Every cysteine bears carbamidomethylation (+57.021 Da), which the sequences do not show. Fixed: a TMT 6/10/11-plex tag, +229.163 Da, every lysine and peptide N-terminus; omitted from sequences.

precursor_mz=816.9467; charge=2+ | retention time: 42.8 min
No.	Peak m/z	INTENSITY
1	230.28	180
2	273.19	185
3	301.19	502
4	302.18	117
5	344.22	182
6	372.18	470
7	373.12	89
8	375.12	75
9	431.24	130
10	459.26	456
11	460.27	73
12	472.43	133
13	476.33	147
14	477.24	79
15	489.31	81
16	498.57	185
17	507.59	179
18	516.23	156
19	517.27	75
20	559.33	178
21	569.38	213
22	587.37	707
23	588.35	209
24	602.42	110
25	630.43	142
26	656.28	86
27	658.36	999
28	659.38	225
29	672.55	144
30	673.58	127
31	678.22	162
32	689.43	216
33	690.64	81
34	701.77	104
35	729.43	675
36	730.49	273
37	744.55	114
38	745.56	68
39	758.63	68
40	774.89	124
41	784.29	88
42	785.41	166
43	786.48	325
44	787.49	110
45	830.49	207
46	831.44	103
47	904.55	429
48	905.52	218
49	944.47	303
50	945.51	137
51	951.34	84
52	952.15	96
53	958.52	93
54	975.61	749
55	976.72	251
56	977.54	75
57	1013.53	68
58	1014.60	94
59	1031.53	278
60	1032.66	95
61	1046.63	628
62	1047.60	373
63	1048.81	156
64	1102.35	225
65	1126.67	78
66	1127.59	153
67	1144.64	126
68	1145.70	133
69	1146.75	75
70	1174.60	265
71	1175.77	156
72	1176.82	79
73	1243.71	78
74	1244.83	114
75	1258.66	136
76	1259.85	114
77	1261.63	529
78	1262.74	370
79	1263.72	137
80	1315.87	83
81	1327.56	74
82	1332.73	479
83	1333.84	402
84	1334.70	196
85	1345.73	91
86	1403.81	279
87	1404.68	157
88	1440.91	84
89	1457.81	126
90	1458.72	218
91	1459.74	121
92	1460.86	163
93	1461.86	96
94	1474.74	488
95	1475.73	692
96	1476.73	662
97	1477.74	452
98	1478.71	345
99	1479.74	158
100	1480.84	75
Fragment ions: y(3) +SLR (375.12) | y(4) +N (489.31) | y(5) +L (602.42) | y(6) +S (689.43) | y(8) +TN (904.55) | y(9) +A (975.61) | y(10) +A (1046.63) | y(11) +Q (1174.60) | y(12) +S (1261.63) | y(13) +A (1332.73) | b(1) +A (301.19) | b(2) +A (372.18) | b(3) +S (459.26) | b(4) +Q (587.37) | b(5) +A (658.36) | b(6) +A (729.43) | b(7) +T (830.49) | b(8) +N (944.47) | b(9) +S (1031.53) | b(10) +L (1144.64) | b(11) +N (1258.66) | b(12) +S (1345.73) | b(13) +L (1458.72) | y(7)-18 (785.41) | y(9)-17 (958.52) | y(12)-18 (1243.71) | b(4)-18 (569.38) | b(9)-18 (1013.53) | b(9)-17 (1014.60) | b(10)-18 (1126.67) | b(10)-17 (1127.59) | b(12)-18 (1327.56) | a(1) (273.19) | a(2) (344.22) | a(3) (431.24) | a(4) (559.33) | a(5) (630.43) | b(2) 13C (373.12) | b(3) 13C (460.27) | b(4) 13C (588.35) | b(5) 13C (659.38) | b(6) 13C (730.49) | b(7) 13C (831.44) | y(8) 13C (905.52) | b(8) 13C (945.51) | y(9) 13C (976.72) | b(9) 13C (1032.66) | y(10) 13C (1047.60) | y(11) 13C (1175.77) | b(11) 13C (1259.85) | y(12) 13C (1262.74) | y(13) 13C (1333.84) | b(13) 13C (1459.74)
Peptide call: AASQAATNSLNSLR (confidence 0.99)
Calculated mass: 1631.8794 Da
Matched intensity: 63%
Backbone bonds with an ion: 13 of 13
Precursor neutral mass: 1631.879 Da

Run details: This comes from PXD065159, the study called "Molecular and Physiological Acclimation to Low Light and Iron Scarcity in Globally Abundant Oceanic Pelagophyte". Taxon: Pelagomonas calceolata. Cell pellets lysed, proteins reduced, alkylated, trypsin digested, C18 desalted, TMT10plex labelled with pooled reference channels, five sets fractionated by high-pH C18 and analysed on an LTQ Orbitrap Velos. Recorded for this sample: strain: CCMP1756; material: cells; medium: Aquil synthetic seawater; mixed conditions: iron replete, deplete and resupply at high and low light, day and night, plus pooled reference; fraction: 9. Protease used: trypsin. Recorded with CID fragmentation (instrument: LTQ Orbitrap Velos). Expect fragment mass errors of up to 0.5 m/z.